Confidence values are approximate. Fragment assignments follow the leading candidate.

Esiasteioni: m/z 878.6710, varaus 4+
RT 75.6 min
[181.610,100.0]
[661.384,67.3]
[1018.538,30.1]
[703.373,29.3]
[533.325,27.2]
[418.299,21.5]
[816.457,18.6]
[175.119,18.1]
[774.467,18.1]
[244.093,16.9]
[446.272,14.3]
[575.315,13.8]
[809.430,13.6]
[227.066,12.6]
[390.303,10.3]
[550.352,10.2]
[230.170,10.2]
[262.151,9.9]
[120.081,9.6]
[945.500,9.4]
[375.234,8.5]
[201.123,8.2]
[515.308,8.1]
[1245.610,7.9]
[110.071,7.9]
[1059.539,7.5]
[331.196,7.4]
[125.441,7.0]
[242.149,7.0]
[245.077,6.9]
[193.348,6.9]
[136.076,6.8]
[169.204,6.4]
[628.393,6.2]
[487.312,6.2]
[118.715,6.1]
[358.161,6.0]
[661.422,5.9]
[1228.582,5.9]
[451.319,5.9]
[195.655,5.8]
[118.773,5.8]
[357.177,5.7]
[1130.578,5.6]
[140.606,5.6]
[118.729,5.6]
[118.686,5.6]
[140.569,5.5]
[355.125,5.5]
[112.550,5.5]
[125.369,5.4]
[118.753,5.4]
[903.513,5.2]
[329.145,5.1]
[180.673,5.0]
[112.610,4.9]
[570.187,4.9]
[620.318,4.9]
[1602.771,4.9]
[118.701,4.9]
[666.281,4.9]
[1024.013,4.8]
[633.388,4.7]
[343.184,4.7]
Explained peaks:
175.119 y1 +R
262.151 y2 +S
375.234 y3 +L
446.272 y4 +A
575.315 y5 +E
703.373 y6 +Q
816.457 y7 +I
945.500 y8 +E
1059.539 y9 +N
1130.578 y10 +A
1245.610 y11 +D
418.299 b1 +(tmtpro)-I
533.325 b2 +D
661.384 b3 +Q
774.467 b4 +I
903.513 b5 +E
1018.538 b6 +D
343.184 y6-H2O++
1228.582 y11-NH3
390.303 a1
633.388 a3
201.123 LS internal
227.066 ED-H2O internal
242.149 QI internal
244.093 DQ internal
245.077 ED internal
329.145 QEA internal
357.177 DQI internal
358.161 IED internal
Top candidate: (tmtpro)-IDQIEDLQDQLEDM(ox)MEDANEIQEALSR
How sure: 55%
Other candidates: (tmtpro)-IDQIEDLQDQLEDMM(ox)EDANEIQEALSR (35%)
Source protein: Charged multivesicular body protein 5 (CHMP5, Q9NZZ3); Observed mass: 3510.655 Da

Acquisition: Sample organism: Homo sapiens. Sample details: material: Merkel cell carcinoma cells. Enzyme used for proteolysis: trypsin. Instrument: Orbitrap Eclipse; fragmentation: HCD.